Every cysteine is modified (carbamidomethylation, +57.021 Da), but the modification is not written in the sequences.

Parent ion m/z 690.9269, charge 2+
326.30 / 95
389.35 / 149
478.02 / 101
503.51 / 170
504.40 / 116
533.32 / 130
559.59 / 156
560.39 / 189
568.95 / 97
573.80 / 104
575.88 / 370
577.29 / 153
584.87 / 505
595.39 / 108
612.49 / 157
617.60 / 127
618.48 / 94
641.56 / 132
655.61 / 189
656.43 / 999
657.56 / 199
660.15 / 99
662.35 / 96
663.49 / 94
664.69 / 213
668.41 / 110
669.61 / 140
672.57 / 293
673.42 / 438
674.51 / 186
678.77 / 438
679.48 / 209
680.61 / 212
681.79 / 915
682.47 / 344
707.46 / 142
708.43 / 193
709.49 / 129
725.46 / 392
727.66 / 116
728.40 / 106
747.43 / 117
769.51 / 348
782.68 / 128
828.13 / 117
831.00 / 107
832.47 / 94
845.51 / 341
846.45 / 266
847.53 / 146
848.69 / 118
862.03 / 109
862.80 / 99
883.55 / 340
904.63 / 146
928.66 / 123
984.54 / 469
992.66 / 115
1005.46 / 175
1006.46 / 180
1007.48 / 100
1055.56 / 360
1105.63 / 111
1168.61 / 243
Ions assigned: y3 +LEK = 389.35 | y6 +PGL = 656.43 | y7 +L = 769.51 | y8 +N = 883.55 | y9 +T = 984.54 | y10 +A = 1055.56 | y11 +L = 1168.61 | y11 2+ = 584.87 | y12 2+ +L = 641.56 | b3 +VLL = 326.30 | b6 +ATN = 612.49 | b7 +L = 725.46 | b10 +PGL = 992.66 | b11 +L = 1105.63 | b6-NH3 = 595.39 | b7-H2O = 707.46 | b7-NH3 = 708.43 | precursor-H2O 2+ = 681.79 | y6 13C = 657.56
Shortlist: {"VLLATNLPGLLEK": "99%"}
Modified residues: none
Calculated mass: 1379.8388 Da
Explained intensity: 44%
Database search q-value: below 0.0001
Precursor neutral mass: 1379.839 Da
Order not fixed by the main ion series: P8-L10, E12-K13

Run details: Biological source: Magallana gigas. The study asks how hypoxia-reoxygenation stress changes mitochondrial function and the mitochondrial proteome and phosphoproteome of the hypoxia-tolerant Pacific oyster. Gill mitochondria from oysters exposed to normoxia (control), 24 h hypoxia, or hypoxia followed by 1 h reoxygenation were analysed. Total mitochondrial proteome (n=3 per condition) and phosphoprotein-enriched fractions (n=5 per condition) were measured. Experimental condition: material: gill mitochondria; extract: phosphoprotein-enriched mitochondrial proteins. Protease: trypsin. The fragment scans are low resolution (about ±0.5 m/z).